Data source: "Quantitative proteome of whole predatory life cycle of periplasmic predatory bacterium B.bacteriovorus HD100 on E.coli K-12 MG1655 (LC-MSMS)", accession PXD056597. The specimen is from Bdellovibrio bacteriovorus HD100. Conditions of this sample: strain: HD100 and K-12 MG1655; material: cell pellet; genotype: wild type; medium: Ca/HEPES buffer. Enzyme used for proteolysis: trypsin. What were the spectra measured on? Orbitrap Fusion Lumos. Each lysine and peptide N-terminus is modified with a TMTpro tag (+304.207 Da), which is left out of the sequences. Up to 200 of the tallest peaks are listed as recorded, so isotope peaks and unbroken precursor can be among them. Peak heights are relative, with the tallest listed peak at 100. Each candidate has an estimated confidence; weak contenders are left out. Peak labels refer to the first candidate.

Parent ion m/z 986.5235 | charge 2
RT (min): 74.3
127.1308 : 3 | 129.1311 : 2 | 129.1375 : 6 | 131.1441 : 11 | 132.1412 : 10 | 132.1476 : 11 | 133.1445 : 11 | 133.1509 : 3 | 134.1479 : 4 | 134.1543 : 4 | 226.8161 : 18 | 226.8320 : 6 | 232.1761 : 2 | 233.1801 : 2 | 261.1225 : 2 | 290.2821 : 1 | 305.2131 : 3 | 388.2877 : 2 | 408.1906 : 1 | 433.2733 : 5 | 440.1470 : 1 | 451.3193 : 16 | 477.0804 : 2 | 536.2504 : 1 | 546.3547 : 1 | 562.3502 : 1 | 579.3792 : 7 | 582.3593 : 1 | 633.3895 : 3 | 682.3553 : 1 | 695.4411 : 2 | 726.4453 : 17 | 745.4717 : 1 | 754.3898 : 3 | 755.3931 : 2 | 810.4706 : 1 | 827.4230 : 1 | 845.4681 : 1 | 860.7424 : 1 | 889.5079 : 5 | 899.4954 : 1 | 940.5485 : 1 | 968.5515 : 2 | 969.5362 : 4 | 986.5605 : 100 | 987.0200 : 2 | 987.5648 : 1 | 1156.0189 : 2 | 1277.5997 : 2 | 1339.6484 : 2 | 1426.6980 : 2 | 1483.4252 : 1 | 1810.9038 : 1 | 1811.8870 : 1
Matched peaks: 451.3193 is y1 +K, 582.3593 is y2 +M, 695.4411 is y3 +L, 810.4706 is y4 +D, 1339.6484 is y9, 1426.6980 is y10 +S, 433.2733 is b1 +Q, 546.3547 is b2 +I, 633.3895 is b3 +S, 845.4681 is b5 +PD, 1277.5997 is b9, 305.2131 is whole tag, 127.1308 is reporter ion, 129.1311 is reporter ion, 129.1375 is reporter ion, 131.1441 is reporter ion, 132.1412 is reporter ion, 132.1476 is reporter ion, 133.1445 is reporter ion, 133.1509 is reporter ion, 134.1479 is reporter ion, 134.1543 is reporter ion
What it could be: {"QISPDMADDLMK": "secure, 99%"}
PTMs: only the fixed ones
Calculated monoisotopic mass: 1971.0302 Da
Mass error: +1.1 ppm
Matched intensity: 35%
Source protein: Sensory/regulatory protein RpfC (Bd3430, Q6MHV5)
Location: 623-634
Neutral mass: 1971.032 Da
Order not fixed by the main ion series: P4-D5, M6-D8